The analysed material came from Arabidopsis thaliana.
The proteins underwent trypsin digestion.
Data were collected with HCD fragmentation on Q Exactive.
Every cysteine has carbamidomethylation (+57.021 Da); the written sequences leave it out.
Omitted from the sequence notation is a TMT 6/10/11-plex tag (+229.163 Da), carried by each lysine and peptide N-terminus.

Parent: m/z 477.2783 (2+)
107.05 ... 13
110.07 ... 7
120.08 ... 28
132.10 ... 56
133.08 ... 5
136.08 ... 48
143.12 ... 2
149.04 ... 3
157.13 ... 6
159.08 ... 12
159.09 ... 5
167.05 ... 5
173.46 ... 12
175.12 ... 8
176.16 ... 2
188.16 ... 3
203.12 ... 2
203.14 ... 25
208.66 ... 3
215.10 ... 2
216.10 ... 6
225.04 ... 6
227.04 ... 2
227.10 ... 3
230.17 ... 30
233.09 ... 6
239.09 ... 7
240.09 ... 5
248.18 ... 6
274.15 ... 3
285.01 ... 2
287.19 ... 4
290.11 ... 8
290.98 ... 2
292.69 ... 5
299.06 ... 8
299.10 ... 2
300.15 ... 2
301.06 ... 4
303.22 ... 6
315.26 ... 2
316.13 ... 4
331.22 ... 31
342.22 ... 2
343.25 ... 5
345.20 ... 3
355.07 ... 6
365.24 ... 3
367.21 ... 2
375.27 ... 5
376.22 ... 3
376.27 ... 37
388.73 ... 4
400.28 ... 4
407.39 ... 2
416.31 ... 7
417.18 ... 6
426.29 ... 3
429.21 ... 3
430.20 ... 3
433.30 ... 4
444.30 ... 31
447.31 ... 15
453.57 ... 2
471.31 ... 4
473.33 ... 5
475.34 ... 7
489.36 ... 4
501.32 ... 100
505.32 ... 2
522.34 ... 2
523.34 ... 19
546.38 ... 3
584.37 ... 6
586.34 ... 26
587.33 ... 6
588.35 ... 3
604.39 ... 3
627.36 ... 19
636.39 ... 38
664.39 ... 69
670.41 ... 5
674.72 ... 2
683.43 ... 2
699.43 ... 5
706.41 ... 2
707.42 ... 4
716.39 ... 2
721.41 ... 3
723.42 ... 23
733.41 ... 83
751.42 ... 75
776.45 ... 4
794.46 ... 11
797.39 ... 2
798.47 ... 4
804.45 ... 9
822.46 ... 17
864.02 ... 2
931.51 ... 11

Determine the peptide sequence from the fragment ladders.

Precursor (2+) at m/z 477.2783: neutral mass 952.542 Da.

b ladder, starting at 1.007 for a proton, read from the N-terminus:
b1 331.22: +330.21 = T with the terminal +229.16
b2 444.30: +113.08 = L/I
b3 501.32: +57.02 = G
b4 664.39: +163.07 = Y
b5 751.42: +87.03 = S
b6 822.46: +71.04 = A
From the last b ion to the whole peptide (MH+, less water): 113.08 = L/I

The matched peptide reads TIGYSAL and has a calculated mass of 952.543 Da. The ladders do not distinguish L from I.

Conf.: 0.95
Ions assigned: 132.10: y1, 136.08: imm Y, 159.08: int. SA, 203.14: y2, 230.17: tag ion, 303.22: a1, 331.22: b1, 416.31: a2, 426.29: b2-18, 444.30: b2, 473.33: a3, 501.32: b3, 636.39: a4, 664.39: b4, 723.42: a5, 733.41: b5-18, 751.42: b5, 794.46: a6, 804.45: b6-18, 822.46: b6